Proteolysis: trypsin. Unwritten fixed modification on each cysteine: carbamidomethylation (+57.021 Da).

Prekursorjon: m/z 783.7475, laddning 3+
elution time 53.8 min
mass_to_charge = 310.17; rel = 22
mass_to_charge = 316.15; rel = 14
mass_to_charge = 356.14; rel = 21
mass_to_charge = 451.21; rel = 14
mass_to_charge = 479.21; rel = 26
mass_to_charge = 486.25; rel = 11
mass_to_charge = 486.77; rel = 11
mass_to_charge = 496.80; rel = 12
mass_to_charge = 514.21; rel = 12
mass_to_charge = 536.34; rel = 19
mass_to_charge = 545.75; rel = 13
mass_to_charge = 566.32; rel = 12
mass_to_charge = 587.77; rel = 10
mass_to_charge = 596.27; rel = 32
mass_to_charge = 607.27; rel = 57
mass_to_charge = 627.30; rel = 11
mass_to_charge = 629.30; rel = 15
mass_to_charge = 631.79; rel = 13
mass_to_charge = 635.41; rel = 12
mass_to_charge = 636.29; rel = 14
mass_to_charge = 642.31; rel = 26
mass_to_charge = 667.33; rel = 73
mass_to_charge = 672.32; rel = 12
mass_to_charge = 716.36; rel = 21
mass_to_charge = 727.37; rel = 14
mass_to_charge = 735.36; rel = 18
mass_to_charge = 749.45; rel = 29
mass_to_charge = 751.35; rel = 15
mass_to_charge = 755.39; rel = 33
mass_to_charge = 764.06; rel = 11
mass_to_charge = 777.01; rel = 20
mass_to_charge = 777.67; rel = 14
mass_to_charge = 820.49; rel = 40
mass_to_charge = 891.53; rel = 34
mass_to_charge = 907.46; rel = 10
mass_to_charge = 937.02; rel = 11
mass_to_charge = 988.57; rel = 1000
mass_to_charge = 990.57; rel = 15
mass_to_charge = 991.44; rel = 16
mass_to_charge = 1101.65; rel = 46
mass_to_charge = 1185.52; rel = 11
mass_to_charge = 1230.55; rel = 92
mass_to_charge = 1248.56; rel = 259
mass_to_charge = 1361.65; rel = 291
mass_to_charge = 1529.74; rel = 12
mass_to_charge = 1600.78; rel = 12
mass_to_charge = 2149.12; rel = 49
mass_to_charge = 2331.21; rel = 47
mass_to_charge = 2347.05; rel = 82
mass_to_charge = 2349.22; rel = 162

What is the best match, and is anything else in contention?
VTDYQKPEETGLPAANVLIYK
Probability: 99%
Could also be: none found

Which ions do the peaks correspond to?
| m/z | ion |
|---|---|
| 310.17 | y2 |
| 316.15 | b3 |
| 356.14 | int. PEE |
| 451.21 | a4 |
| 479.21 | b4 |
| 514.21 | int. PEETG |
| 536.34 | y4 |
| 545.75 | b9^2+ |
| 566.32 | int. PAANVL |
| 587.77 | b10-NH3^2+ |
| 596.27 | b10^2+ |
| 607.27 | b5 |
| 635.41 | y5 |
| 672.32 | b12-H2O^2+ |
| 735.36 | b6 |
| 749.45 | y6 |
| 820.49 | y7 |
| 891.53 | y8 |
| 907.46 | b17^2+ |
| 988.57 | y9 |
| 1101.65 | y10 |
| 1230.55 | b11-H2O |
| 1248.56 | b11 |
| 1361.65 | b12 |
| 1529.74 | b14 |
| 1600.78 | b15 |
| 2149.12 | y19 |
| 2349.22 | precursor |